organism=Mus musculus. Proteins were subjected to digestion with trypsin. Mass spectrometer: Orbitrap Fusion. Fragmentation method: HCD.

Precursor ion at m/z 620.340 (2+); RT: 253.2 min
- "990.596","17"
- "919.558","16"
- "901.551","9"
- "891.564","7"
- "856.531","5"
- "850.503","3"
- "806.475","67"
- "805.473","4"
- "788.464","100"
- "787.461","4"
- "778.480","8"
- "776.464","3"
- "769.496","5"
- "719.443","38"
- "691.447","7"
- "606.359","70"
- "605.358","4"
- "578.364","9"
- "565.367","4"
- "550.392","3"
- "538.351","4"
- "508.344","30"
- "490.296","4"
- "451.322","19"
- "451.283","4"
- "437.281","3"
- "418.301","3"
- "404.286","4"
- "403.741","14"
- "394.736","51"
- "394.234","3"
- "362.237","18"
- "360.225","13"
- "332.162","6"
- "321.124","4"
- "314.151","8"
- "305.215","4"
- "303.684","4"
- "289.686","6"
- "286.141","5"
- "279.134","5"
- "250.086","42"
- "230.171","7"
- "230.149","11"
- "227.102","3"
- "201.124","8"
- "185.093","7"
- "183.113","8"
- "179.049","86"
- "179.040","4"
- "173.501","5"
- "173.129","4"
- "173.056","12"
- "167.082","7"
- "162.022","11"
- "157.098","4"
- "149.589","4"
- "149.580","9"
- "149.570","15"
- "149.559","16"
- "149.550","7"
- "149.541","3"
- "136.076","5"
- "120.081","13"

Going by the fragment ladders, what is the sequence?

The precursor at m/z 620.340 with charge 2+ has a neutral mass of 1238.665 Da.

Beginning at water plus a proton (19.018), read the y ions from the C-terminus:
y1 179.049: +160.031 = C(+57.02)
y2 250.086: +71.037 = A
y3 321.124: +71.038 = A
Spacing between the final y ion and MH+: 918.55 = a gap, left open

Take a proton (1.007) as the start and read the b series from the N-terminus:
b1 362.237: +361.230 = G with the terminal +304.21
b3 606.359: +244.122 = possibly F + P, or L/I + M
b4 719.443: +113.084 = L/I
b5 806.475: +87.032 = S
b6 919.558: +113.083 = L/I
b7 990.596: +71.038 = A
Interval from the last b ion to the full peptide (MH+ less H2O): 231.07 = possibly A + C(+57.02)

Result: (tmtpro)-G{244.122}LSLAAC(cam), incomplete where a mass is shown. L stands for leucine or isoleucine, which have the same mass.

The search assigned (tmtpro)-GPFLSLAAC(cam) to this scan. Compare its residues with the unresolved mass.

The gap of 244.122 is PF, calculated 244.121.
Peptide mass: 1238.665 Da (calculated).

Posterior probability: 99%
Peak assignments: {"b(5)-H2O": 788.464, "y(1)": 179.049, "b(3)": 606.359, "b(5)": 806.475, "y(2)": 250.086, "b(4)": 719.443, "b(1)": 362.237, "b(7)": 990.596, "b(6)": 919.558, "immonium F": 120.081, "b(6)-H2O": 901.551, "a(3)": 578.364, "int LS-H2O": 183.113, "int LS": 201.124, "a(5)": 778.480, "a(6)": 891.564, "a(4)": 691.447, "y(3)": 321.124, "tag ion": 305.215, "int LS-CO": 173.129}